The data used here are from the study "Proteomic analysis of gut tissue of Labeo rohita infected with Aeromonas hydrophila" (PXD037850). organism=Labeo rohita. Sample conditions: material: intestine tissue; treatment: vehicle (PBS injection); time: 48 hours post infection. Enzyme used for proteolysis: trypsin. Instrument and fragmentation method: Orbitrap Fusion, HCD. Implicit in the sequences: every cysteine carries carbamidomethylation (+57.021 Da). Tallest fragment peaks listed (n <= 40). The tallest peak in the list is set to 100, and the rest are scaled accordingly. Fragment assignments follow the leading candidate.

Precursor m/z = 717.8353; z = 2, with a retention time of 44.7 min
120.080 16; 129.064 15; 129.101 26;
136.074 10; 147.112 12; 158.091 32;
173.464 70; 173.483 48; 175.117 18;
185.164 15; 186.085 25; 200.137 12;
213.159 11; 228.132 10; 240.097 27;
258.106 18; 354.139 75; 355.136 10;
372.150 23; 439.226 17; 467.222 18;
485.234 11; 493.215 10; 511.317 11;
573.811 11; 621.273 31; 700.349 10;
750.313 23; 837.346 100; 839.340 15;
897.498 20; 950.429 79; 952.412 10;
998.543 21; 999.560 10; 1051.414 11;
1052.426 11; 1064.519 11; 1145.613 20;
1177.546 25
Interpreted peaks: 175.117 [y_1], 493.215 [y_4], 621.273 [y_6], 750.313 [y_7], 837.346 [y_8], 950.429 [y_9], 1177.546 [y_11], 258.106 [b_2], 372.150 [b_3], 485.234 [b_4], 158.091 [y_1-17], 240.097 [b_2-18], 354.139 [b_3-18], 467.222 [b_4-18], 129.064 [int(GA)], 200.137 [int(NL-28)], 228.132 [int(NL)]
Sequences that fit:
1. EQNLLSEGACASR [0.99]
Molecular formula: C56H95N19O23S; Matched intensity: 55%; Backbone bonds with an ion: 8 of 12; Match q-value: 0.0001; Order not fixed by the main ion series: E1-Q2, G8-A9, C10-S12